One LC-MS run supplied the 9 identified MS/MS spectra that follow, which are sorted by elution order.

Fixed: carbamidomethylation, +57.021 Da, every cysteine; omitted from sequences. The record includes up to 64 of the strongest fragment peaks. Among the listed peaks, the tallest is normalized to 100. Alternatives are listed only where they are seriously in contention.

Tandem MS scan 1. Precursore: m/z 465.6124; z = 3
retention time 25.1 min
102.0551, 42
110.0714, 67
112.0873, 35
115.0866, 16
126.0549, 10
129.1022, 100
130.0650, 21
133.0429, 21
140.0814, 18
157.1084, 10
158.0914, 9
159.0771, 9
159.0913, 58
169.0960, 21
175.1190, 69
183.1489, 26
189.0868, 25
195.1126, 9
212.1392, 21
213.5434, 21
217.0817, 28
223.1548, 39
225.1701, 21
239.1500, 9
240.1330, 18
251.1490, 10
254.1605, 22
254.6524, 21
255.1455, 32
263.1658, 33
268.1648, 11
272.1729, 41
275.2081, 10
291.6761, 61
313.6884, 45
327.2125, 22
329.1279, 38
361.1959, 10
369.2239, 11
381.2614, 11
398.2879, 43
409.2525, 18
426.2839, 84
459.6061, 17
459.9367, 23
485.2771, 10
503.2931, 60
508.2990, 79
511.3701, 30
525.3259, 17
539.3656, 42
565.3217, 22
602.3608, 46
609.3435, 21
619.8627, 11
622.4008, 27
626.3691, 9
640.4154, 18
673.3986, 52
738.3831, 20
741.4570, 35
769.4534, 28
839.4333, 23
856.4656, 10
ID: RLGVLTETPRPR, 0.99
Modifications: none
Assigned peaks:
- y1, 175.1190
- y2, 272.1729
- y4, 525.3259
- y4++, 263.1658
- y5, 626.3691
- y5++, 313.6884
- y7, 856.4656
- y8++, 485.2771
- y11++, 619.8627
- b3, 327.2125
- b4, 426.2839
- b5, 539.3656
- b6, 640.4154
- b7, 769.4534
- y1-H2O, 157.1084
- y1-NH3, 158.0914
- y2-H2O, 254.1605
- y2-NH3, 255.1455
- y4-NH3, 508.2990
- y4-NH3++, 254.6524
- y5-NH3, 609.3435
- y6-NH3, 738.3831
- y7-NH3, 839.4333
- b4-NH3, 409.2525
- b6-H2O, 622.4008
- a4, 398.2879
- a5, 511.3701
- a7, 741.4570
- precursor-H2O+++, 459.6061
- precursor-NH3+++, 459.9367
- immonium E, 102.0551
- immonium R-NH3, 112.0873

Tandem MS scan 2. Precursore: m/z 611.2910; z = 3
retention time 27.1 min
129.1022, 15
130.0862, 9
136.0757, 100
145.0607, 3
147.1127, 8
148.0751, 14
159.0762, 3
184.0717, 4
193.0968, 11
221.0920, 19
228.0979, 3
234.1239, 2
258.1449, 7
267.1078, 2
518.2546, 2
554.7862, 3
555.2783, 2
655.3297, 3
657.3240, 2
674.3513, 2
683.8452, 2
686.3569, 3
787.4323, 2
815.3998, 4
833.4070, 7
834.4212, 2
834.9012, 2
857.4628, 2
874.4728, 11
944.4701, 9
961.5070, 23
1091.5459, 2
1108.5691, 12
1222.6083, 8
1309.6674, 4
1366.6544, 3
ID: YGSGTGSNFSSLRGANEK, 0.99
Modifications: none
Assigned peaks:
- y1, 147.1127
- y5, 518.2546
- y6, 674.3513
- y7, 787.4323
- y8, 874.4728
- y9, 961.5070
- y10, 1108.5691
- y10++, 554.7862
- y11, 1222.6083
- y12, 1309.6674
- y12++, 655.3297
- y13, 1366.6544
- y13++, 683.8452
- y17++, 834.9012
- b2, 221.0920
- y1-H2O, 129.1022
- y1-NH3, 130.0862
- y2-H2O, 258.1449
- y6-NH3, 657.3240
- y8-NH3, 857.4628
- y9-NH3, 944.4701
- y10-NH3, 1091.5459
- a2, 193.0968
- internal-GS, 145.0607
- internal-GT, 159.0762
- immonium Y, 136.0757

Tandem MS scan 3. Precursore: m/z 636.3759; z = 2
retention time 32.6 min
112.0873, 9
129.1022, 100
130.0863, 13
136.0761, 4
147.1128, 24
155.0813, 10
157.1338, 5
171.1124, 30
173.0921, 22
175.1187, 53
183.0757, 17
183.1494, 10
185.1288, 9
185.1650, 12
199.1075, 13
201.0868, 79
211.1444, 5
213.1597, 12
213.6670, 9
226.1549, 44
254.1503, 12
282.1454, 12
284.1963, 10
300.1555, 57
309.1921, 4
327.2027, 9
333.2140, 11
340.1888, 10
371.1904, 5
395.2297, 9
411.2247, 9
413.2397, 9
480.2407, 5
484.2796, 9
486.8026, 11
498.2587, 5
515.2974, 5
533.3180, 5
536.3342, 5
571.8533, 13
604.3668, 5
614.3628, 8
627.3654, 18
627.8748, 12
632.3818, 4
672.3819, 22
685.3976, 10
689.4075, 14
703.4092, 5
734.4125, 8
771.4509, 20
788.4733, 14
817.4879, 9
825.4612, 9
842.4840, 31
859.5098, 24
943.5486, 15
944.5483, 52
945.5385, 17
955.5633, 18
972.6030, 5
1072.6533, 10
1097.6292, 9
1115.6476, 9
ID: EAVIAVSTAVRR, 0.99
Modifications: none
Assigned peaks:
- y1, 175.1187
- y6, 689.4075
- y7, 788.4733
- y8, 859.5098
- y9, 972.6030
- y9++, 486.8026
- y10++, 536.3342
- y11++, 571.8533
- b2, 201.0868
- b3, 300.1555
- b4, 413.2397
- b5, 484.2796
- b11, 1097.6292
- y6-NH3, 672.3819
- y7-NH3, 771.4509
- y8-NH3, 842.4840
- y9-NH3, 955.5633
- b2-H2O, 183.0757
- b3-H2O, 282.1454
- b4-H2O, 395.2297
- a2, 173.0921
- precursor-H2O++, 627.3654
- internal-IA-CO, 157.1338
- internal-AV, 171.1124
- internal-IA, 185.1288
- internal-VI-CO, 185.1650
- internal-VI, 213.1597
- internal-AVI, 284.1963
- immonium R-NH3, 112.0873

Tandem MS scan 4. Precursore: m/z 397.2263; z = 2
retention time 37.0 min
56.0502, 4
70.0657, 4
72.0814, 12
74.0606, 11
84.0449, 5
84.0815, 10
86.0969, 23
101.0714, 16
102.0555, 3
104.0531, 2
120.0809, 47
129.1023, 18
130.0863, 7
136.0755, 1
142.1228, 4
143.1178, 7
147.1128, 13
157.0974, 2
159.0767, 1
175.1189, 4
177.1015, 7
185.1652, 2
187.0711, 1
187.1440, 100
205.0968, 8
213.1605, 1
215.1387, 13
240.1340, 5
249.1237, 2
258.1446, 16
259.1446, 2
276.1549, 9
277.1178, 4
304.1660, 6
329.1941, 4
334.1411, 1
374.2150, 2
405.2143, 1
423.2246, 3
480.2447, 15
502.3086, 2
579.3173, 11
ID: TLVGFEK, 0.99
Modifications: none
Assigned peaks:
- y1, 147.1128
- y2, 276.1549
- y3, 423.2246
- y4, 480.2447
- y5, 579.3173
- b2, 215.1387
- y1-H2O, 129.1023
- y1-NH3, 130.0863
- y2-H2O, 258.1446
- y3-H2O, 405.2143
- a1, 74.0606
- a2, 187.1440
- internal-VG, 157.0974
- internal-GF-CO, 177.1015
- internal-LV-CO, 185.1652
- internal-GF, 205.0968
- internal-LV, 213.1605
- internal-FE-CO, 249.1237
- internal-FE, 277.1178
- internal-VGF, 304.1660
- internal-GFE, 334.1411
- immonium V, 72.0814
- immonium E-H2O, 84.0449
- immonium K-NH3, 84.0815
- immonium L/I, 86.0969
- immonium E, 102.0555
- immonium F, 120.0809

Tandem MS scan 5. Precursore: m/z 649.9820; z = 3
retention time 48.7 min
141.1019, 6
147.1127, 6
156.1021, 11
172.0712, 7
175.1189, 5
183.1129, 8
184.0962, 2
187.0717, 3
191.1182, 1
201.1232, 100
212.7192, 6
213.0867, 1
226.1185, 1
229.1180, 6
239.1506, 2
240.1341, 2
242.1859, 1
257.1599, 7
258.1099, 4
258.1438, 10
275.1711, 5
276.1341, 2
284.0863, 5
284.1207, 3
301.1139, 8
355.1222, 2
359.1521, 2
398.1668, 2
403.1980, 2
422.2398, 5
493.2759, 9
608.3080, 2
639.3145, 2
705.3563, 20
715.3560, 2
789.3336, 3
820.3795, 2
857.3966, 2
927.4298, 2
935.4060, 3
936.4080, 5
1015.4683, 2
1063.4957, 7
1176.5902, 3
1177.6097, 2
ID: DINGEAATLKDDPDAFQK, 0.99
Modifications: none
Assigned peaks:
- y1, 147.1127
- y2, 275.1711
- y3, 422.2398
- y4, 493.2759
- y5, 608.3080
- y6, 705.3563
- y7, 820.3795
- y8, 935.4060
- y9, 1063.4957
- y10, 1176.5902
- y11++, 639.3145
- b2, 229.1180
- y2-H2O, 257.1599
- y2-NH3, 258.1438
- a2, 201.1232
- internal-NG, 172.0712
- internal-GE, 187.0717
- internal-DP, 213.0867
- internal-LK, 242.1859
- internal-GEA, 258.1099
- internal-FQ, 276.1341
- internal-NGE, 301.1139

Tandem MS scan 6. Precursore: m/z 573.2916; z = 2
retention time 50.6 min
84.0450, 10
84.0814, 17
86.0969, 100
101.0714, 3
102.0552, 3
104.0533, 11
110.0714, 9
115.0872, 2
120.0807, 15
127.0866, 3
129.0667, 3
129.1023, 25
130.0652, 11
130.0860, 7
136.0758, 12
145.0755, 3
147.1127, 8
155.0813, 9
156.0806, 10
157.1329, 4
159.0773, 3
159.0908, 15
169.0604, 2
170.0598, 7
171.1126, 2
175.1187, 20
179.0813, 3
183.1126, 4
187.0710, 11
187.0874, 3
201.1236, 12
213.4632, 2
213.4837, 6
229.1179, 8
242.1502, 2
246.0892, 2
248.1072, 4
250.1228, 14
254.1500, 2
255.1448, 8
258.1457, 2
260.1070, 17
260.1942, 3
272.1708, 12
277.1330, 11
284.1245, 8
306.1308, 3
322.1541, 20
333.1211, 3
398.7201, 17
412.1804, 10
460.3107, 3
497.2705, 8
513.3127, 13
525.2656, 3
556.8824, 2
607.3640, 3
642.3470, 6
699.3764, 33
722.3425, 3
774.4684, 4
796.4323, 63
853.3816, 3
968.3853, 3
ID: WYPGEQLPR, 0.99
Modifications: none
Assigned peaks:
- y1, 175.1187
- y2, 272.1708
- y4, 513.3127
- y6, 699.3764
- y7, 796.4323
- y7++, 398.7201
- y2-NH3, 255.1448
- a2, 322.1541
- internal-PG-CO, 127.0866
- internal-PG, 155.0813
- internal-GE-CO, 159.0773
- internal-GE-H2O, 169.0604
- internal-GE, 187.0710
- internal-QL, 242.1502
- internal-PGE, 284.1245
- internal-PGEQ, 412.1804
- internal-PGEQL, 525.2656
- immonium E-H2O, 84.0450
- immonium L/I, 86.0969
- immonium Q, 101.0714
- immonium E, 102.0552
- immonium Y, 136.0758
- immonium W, 159.0908

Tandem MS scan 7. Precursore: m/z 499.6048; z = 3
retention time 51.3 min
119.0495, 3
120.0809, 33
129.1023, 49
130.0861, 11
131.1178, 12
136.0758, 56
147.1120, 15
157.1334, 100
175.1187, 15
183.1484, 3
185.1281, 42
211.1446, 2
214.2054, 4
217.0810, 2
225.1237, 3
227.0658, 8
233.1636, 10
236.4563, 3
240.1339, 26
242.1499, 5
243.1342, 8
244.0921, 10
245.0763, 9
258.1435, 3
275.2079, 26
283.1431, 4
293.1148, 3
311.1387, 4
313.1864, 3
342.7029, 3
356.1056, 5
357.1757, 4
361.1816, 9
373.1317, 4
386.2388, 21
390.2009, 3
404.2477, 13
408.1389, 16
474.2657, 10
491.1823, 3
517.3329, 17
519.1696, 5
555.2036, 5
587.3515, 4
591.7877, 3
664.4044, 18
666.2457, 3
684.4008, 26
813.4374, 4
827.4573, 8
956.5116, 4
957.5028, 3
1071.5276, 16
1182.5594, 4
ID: IALQDEYFIEKK, 0.99
Modifications: none
Assigned peaks:
- y1, 147.1120
- y2, 275.2079
- y3, 404.2477
- y4, 517.3329
- y5, 664.4044
- y6, 827.4573
- y7, 956.5116
- y8, 1071.5276
- b2, 185.1281
- y1-H2O, 129.1023
- y1-NH3, 130.0861
- y3-H2O, 386.2388
- y9-NH3, 1182.5594
- y9-NH3++, 591.7877
- a2, 157.1334
- internal-DE-CO, 217.0810
- internal-IE-H2O, 225.1237
- internal-DE-H2O, 227.0658
- internal-EK-H2O, 240.1339
- internal-LQ, 242.1499
- internal-IE, 243.1342
- internal-QD, 244.0921
- internal-DE, 245.0763
- internal-EK, 258.1435
- internal-YF-CO, 283.1431
- internal-EY, 293.1148
- internal-YF, 311.1387
- internal-ALQ, 313.1864
- internal-LQD, 357.1757
- internal-QDE, 373.1317
- internal-FIE, 390.2009
- internal-DEY, 408.1389
- internal-DEYF, 555.2036
- immonium F, 120.0809
- immonium Y, 136.0758

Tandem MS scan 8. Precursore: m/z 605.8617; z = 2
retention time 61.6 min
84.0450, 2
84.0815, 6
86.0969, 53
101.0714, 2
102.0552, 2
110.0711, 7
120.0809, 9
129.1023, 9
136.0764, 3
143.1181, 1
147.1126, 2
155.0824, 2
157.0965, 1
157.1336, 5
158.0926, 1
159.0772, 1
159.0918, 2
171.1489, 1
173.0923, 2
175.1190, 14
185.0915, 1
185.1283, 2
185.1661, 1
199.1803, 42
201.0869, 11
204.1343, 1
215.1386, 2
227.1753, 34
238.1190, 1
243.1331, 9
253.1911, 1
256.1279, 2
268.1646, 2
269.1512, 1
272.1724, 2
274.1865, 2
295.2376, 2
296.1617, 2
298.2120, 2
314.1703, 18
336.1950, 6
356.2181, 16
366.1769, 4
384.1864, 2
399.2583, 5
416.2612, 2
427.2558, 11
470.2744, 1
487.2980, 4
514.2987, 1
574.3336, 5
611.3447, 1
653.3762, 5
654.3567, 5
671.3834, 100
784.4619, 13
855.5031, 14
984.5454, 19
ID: LLEAIPSAGALR, 0.99
Modifications: none
Assigned peaks:
- y1, 175.1190
- y4, 416.2612
- y5, 487.2980
- y6, 574.3336
- y7, 671.3834
- y7++, 336.1950
- y8, 784.4619
- y9, 855.5031
- y10, 984.5454
- b2, 227.1753
- b3, 356.2181
- b4, 427.2558
- y1-NH3, 158.0926
- y5-NH3, 470.2744
- y7-H2O, 653.3762
- y7-NH3, 654.3567
- a2, 199.1803
- a4, 399.2583
- internal-PS-CO, 157.0965
- internal-AI-CO, 157.1336
- internal-SA, 159.0772
- internal-EA-CO, 173.0923
- internal-PS, 185.0915
- internal-AI, 185.1283
- internal-EA, 201.0869
- internal-LE-CO, 215.1386
- internal-PSA-H2O, 238.1190
- internal-LE, 243.1331
- internal-PSA, 256.1279
- internal-LEA-H2O, 296.1617
- internal-LEA, 314.1703
- internal-PSAGA, 384.1864
- immonium E-H2O, 84.0450
- immonium L/I, 86.0969
- immonium E, 102.0552

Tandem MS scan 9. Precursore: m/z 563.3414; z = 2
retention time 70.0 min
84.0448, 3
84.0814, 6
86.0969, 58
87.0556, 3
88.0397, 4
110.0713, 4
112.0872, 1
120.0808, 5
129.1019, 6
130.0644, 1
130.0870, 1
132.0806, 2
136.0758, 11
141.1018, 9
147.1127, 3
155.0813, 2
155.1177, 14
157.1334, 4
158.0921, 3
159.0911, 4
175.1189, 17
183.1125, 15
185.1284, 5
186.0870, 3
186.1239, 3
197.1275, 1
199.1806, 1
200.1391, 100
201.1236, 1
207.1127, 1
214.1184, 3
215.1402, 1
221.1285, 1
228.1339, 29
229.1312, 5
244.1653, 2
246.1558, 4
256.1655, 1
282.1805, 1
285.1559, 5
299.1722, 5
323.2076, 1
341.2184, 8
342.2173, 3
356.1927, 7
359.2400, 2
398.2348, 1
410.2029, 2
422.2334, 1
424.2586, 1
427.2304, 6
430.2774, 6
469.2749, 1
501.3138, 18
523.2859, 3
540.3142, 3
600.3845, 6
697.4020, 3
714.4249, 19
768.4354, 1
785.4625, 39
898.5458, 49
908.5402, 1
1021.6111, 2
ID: NILANVAAIAR, 0.99
Modifications: none
Assigned peaks:
- y1, 175.1189
- y2, 246.1558
- y3, 359.2400
- y4, 430.2774
- y5, 501.3138
- y6, 600.3845
- y7, 714.4249
- y8, 785.4625
- y9, 898.5458
- b2, 228.1339
- b3, 341.2184
- y1-NH3, 158.0921
- y2-NH3, 229.1312
- y3-NH3, 342.2173
- y7-NH3, 697.4020
- y8-NH3, 768.4354
- b3-H2O, 323.2076
- a1, 87.0556
- a2, 200.1391
- internal-LA-CO, 157.1334
- internal-LA, 185.1284
- internal-AN, 186.0870
- internal-NV-CO, 186.1239
- internal-NV, 214.1184
- internal-AAI, 256.1655
- internal-ANV, 285.1559
- internal-LAN, 299.1722
- internal-ANVA, 356.1927
- immonium L/I, 86.0969
- immonium R-NH3, 112.0872

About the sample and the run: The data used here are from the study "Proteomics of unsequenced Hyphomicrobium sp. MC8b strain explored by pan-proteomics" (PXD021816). The sample was sourced from Hyphomicrobium sp. MC8b. Cell pellets lysed in LDS buffer with bead beating; short SDS-PAGE, single gel band in-gel trypsin digestion; nanoLC C18 90-min gradient on Q Exactive HF, Top20 data-dependent HCD, label-free quantification. Sample details: strain: MC8b; material: cells; medium: mineral minimal medium; time: exponential phase; genome: PRJEB40967. Digestion of the proteins employed trypsin. Recorded on Q Exactive HF.